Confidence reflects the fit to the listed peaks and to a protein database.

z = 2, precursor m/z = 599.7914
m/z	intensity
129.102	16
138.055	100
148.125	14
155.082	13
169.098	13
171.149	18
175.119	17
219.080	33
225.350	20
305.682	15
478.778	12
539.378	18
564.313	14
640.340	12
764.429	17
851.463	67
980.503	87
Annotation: 175.119 (y1 +R), 564.313 (y4 +EFL), 764.429 (y6 +SL), 851.463 (y7 +S), 980.503 (y8 +E), 219.080 (b2 +AM[Oxidation]), 155.082 (b2-64)
Peptide: AM[Oxidation]ESSLEFLR
Estimated confidence: 0.99
Chemical formula: C51H83N13O18S | Intensity explained: 51% | Bond coverage: 5 of 9 | Taxon: Mus musculus

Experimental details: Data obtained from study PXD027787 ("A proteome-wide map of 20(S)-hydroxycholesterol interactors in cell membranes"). Biological source: Mus musculus. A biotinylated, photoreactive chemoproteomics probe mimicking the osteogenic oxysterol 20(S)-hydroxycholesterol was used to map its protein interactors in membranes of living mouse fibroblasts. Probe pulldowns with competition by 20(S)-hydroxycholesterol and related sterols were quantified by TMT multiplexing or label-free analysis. Enzyme: trypsin. The spectra were recorded with HCD fragmentation.